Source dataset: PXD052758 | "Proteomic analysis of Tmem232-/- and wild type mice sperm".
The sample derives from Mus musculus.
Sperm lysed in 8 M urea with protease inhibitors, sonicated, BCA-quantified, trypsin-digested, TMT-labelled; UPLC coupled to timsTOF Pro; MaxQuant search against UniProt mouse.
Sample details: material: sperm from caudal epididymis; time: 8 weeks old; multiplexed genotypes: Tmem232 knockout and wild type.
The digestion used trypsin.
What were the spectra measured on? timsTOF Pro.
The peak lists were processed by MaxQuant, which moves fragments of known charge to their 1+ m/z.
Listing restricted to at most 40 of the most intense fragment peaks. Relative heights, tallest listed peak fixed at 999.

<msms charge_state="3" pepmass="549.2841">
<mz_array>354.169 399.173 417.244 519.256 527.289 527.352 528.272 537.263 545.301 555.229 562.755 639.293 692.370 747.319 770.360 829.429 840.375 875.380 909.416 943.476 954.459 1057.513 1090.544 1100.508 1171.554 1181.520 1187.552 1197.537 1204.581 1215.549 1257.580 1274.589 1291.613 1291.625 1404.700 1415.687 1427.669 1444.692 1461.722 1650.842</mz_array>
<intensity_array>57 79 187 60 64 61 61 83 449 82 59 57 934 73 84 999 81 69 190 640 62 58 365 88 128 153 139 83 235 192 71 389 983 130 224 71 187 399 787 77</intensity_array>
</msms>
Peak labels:
m/z 399.173: int FNH
m/z 417.244: y3
m/z 527.289: y4-H2O
m/z 528.272: y4-NH3
m/z 537.263: y8-NH3 2+
m/z 545.301: y4
m/z 692.370: y5
m/z 829.429: y6
m/z 943.476: y7
m/z 1090.544: y8
m/z 1187.552: y9-NH3
m/z 1204.581: y9
m/z 1274.589: y10-NH3
m/z 1291.613: y10
m/z 1404.700: y11
m/z 1444.692: y12-NH3
m/z 1461.722: y12
Putative peptide: ALGISNFNHFQIER
Estimated confidence: confident
PTMs: none | Formula: C74H112N22O21 | Precursor mass error: -4.1 ppm | Explained intensity: 76% | Bonds covered: 10 of 13 | Protein match: Aldo-keto reductase family 1 member B7 (Akr1b7, P21300) | Protein positions: 156-169 | Organism: Mus musculus | Residues whose order the peaks leave open: A1-L2, I12-R14